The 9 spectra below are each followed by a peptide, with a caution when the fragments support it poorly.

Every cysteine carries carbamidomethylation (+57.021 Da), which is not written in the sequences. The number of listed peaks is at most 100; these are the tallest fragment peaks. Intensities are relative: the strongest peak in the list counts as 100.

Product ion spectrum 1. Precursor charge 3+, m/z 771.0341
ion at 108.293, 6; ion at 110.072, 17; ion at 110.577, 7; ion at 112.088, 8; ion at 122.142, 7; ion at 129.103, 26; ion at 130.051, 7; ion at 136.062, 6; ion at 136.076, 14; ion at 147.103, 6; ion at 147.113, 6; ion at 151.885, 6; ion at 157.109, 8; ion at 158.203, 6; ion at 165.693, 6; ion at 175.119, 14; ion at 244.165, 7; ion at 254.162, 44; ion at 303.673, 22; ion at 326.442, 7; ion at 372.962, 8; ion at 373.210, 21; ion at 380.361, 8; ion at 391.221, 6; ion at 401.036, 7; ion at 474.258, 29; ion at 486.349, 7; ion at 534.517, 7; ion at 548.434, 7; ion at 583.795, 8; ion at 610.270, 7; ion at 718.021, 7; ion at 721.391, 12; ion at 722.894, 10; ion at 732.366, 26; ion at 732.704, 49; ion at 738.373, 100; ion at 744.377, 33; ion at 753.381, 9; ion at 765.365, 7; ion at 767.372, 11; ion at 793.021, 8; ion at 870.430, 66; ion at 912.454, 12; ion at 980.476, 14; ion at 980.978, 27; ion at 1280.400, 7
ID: none found

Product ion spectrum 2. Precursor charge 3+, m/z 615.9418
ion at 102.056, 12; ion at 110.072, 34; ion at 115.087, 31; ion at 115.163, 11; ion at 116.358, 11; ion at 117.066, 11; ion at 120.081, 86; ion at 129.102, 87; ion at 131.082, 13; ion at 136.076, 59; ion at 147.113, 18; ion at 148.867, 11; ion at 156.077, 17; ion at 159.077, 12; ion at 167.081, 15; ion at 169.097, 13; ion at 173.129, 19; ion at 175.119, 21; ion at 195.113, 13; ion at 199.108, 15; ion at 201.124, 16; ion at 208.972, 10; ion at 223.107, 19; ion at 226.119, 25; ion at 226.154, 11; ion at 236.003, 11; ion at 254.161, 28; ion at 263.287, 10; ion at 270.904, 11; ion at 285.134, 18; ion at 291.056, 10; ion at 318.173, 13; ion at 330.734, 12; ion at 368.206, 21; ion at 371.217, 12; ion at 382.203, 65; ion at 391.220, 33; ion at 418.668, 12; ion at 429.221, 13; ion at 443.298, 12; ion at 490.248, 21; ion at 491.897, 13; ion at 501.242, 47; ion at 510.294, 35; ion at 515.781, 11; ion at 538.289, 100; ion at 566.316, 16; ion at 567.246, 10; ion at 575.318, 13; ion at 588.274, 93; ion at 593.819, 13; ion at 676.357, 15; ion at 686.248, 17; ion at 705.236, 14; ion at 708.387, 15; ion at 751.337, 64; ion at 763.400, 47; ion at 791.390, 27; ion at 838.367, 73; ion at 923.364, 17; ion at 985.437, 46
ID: RPHFPQFSYSAS[Phospho]GRE (90%) or RPHFPQFSYS[Phospho]ASGRE (10%)
Assigned peaks for the leading candidate: 538.289 -> b4, 588.274 -> y6-98, 120.081 -> Imm-F, 838.367 -> y8-98, 382.203 -> b6^2, 751.337 -> y7-98, 136.076 -> Imm-Y, 501.242 -> y5-98, 763.400 -> b6, 985.437 -> y9-98, 510.294 -> a4, 110.072 -> Imm-H, 391.220 -> b3, 254.161 -> b2, 226.119 -> internal-PQ, 490.248 -> b8-18^2, 285.134 -> internal-HF, 686.248 -> y6, 318.173 -> b5^2, 131.082 -> internal-SA-28, 159.077 -> internal-SA, 102.056 -> Imm-E

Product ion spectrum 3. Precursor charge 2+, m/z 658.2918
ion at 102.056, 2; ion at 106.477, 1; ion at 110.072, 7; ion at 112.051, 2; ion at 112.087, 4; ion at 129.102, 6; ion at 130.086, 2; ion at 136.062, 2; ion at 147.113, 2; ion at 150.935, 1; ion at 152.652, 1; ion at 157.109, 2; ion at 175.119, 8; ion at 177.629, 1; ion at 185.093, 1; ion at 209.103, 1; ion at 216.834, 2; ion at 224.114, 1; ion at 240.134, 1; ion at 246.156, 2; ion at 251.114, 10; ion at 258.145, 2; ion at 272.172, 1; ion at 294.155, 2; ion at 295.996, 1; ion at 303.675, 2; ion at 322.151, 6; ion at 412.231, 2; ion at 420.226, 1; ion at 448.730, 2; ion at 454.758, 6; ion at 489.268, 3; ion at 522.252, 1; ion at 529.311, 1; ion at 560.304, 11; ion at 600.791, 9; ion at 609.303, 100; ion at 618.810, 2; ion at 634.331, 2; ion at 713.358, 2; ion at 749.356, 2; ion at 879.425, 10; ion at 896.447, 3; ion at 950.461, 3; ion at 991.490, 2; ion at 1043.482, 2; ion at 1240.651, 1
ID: [Acetyl]-AHAPARCPS[Phospho]AR (99%)
Assigned peaks: 609.303 -> prec-98^2, 251.114 -> b2, 175.119 -> y1, 110.072 -> Imm-H, 322.151 -> b3, 112.087 -> Imm-R-17, 896.447 -> y8-98, 246.156 -> y2, 1043.482 -> b10-98, 294.155 -> a3, 412.231 -> y4-98, 448.730 -> y8-98^2, 157.109 -> y1-18, 240.134 -> internal-APA, 209.103 -> internal-HA, 522.252 -> b10-98^2

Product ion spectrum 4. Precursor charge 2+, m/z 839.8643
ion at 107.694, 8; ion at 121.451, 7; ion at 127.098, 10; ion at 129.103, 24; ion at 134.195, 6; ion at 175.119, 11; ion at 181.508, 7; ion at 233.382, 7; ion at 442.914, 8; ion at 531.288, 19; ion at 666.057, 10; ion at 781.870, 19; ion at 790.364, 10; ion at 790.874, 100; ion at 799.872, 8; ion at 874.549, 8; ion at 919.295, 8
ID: none found

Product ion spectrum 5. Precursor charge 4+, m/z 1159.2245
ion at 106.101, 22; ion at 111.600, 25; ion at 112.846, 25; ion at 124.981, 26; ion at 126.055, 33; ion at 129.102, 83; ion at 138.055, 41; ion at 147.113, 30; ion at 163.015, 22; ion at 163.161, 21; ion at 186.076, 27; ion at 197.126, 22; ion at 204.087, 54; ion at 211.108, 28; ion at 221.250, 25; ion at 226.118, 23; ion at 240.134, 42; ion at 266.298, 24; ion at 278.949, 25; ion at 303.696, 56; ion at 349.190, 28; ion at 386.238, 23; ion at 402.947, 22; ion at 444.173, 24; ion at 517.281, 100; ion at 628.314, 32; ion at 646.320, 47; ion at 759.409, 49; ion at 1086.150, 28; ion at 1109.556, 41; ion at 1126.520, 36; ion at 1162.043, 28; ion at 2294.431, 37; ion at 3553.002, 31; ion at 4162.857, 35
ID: no peptide assigned

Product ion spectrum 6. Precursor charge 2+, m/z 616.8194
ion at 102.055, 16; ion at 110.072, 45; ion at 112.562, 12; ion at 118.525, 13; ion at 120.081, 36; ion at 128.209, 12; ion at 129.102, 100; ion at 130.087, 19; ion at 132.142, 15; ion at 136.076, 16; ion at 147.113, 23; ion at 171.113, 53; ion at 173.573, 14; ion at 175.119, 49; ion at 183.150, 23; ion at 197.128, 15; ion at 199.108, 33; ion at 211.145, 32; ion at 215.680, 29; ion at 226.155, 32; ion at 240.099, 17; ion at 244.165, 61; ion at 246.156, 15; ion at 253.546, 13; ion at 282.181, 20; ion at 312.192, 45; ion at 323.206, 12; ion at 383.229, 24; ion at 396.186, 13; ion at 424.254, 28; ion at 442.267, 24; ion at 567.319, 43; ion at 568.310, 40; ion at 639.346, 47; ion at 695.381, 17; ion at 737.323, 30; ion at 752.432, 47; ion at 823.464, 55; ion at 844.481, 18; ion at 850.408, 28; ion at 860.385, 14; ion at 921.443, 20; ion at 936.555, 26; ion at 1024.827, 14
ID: TPLALAGS[Phospho]PTPK (95%)
Assigned peaks: 129.102 -> y1-18, 244.165 -> y2, 823.464 -> y9-98, 171.113 -> a2, 639.346 -> y7-98, 752.432 -> y8-98, 312.192 -> b3, 568.310 -> y6-98, 199.108 -> b2, 211.145 -> internal-PL, 226.155 -> y2-18, 737.323 -> y7, 850.408 -> y8, 424.254 -> y4-18, 936.555 -> y10-98, 442.267 -> y4, 383.229 -> b4, 147.113 -> y1, 183.150 -> internal-PL-28, 282.181 -> internal-PLA, 921.443 -> y9, 130.087 -> y1-17

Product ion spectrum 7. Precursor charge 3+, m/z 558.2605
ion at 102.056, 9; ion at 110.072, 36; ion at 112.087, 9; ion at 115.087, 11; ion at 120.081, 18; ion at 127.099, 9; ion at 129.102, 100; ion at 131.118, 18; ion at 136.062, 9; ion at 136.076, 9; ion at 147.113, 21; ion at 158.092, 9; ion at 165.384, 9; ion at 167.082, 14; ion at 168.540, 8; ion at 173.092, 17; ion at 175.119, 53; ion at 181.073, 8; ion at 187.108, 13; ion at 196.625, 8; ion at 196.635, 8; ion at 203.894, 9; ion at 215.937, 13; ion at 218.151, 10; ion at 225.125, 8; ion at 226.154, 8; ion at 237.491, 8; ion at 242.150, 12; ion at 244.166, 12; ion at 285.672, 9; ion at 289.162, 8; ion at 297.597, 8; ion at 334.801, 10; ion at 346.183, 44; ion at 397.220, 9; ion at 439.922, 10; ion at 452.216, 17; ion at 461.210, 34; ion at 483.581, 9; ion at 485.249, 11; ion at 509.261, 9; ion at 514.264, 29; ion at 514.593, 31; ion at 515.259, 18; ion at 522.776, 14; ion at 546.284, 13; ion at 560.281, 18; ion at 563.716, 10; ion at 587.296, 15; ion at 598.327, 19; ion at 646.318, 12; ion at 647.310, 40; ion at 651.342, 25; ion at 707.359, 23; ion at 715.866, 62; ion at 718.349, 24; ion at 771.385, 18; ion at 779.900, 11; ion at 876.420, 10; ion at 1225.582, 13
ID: SRTAS[Phospho]LTSAASVDGNR (40%) or S[Phospho]RTASLTSAASVDGNR (35%) or SRT[Phospho]ASLTSAASVDGNR (15%) or SRTASLT[Phospho]SAASVDGNR (5%)
Assigned peaks for the leading candidate: 175.119 -> y1, 346.183 -> y3, 647.310 -> y6, 461.210 -> y4, 718.349 -> y7, 598.327 -> b6-98, 560.281 -> y5, 485.249 -> b5-98, 876.420 -> y9, 112.087 -> Imm-R-17, 158.092 -> y1-17, 289.162 -> y2

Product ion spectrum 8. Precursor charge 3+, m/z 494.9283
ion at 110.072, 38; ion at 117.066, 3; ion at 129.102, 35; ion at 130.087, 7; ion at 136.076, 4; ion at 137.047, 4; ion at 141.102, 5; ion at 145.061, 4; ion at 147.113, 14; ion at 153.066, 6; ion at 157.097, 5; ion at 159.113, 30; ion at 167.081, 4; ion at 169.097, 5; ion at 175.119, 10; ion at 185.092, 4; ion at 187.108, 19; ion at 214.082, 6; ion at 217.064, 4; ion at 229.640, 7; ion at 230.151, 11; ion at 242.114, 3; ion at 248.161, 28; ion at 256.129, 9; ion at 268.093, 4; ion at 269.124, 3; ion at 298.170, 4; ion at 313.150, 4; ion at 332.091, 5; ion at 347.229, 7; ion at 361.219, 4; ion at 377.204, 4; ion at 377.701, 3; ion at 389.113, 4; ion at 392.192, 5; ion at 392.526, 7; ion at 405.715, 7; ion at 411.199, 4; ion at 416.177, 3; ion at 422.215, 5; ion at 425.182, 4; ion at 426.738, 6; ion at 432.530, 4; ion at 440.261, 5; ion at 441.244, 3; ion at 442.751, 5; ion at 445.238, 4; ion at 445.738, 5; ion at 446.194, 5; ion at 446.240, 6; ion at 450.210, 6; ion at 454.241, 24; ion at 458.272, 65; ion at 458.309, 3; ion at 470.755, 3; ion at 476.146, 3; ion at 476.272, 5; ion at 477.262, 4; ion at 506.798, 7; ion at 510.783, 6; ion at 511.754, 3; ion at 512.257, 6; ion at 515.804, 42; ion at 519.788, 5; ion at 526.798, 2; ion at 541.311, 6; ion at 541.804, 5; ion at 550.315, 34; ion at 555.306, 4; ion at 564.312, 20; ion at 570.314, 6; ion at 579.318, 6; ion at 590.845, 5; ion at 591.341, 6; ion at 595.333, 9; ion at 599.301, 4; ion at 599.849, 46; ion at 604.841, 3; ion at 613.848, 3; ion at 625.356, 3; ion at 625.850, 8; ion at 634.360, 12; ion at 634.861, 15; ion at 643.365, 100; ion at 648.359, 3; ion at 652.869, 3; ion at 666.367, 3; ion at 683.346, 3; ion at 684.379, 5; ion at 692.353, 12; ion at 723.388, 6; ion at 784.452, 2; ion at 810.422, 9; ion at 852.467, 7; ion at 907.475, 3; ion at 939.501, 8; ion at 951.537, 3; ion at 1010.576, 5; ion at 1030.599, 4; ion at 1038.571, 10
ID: VSVS[Phospho]PGRTSGKVTK (95%)
Assigned peaks: 643.365 -> y13-98^2, 458.272 -> y9-18^2, 599.849 -> y12-98^2, 515.804 -> y10^2, 129.102 -> y1-18, 550.315 -> y11-98^2, 159.113 -> a2, 248.161 -> y2, 187.108 -> b2, 147.113 -> y1, 692.353 -> y13^2, 230.151 -> y2-18, 1038.571 -> b11-98, 130.087 -> y1-17, 347.229 -> y3, 506.798 -> y10-18^2, 519.788 -> b11-98^2, 169.097 -> b2-18, 1030.599 -> y10, 599.301 -> y11^2, 145.061 -> internal-SG, 683.346 -> y13-18^2, 117.066 -> internal-SG-28

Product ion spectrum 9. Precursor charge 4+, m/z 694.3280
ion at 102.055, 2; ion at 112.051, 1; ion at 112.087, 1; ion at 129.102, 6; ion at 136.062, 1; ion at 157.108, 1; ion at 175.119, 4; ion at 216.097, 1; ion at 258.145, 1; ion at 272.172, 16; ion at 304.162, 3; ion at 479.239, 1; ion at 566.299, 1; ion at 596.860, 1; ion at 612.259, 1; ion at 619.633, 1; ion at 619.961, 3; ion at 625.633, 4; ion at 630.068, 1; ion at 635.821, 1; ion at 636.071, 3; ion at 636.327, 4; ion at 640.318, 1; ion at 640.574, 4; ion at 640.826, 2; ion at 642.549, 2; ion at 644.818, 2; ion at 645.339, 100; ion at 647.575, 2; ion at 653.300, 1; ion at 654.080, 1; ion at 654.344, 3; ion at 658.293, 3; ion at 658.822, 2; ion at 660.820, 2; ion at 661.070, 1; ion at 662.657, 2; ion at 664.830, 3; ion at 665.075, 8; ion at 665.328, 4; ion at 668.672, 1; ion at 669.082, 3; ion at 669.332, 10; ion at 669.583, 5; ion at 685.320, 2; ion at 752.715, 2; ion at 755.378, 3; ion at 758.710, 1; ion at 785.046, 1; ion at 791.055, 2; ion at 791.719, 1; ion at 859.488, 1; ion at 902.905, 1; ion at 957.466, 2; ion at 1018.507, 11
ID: no peptide assigned

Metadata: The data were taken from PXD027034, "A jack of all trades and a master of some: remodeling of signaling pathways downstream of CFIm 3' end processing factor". The sample was prepared from Homo sapiens. MS/MS acquired on Q Exactive HF.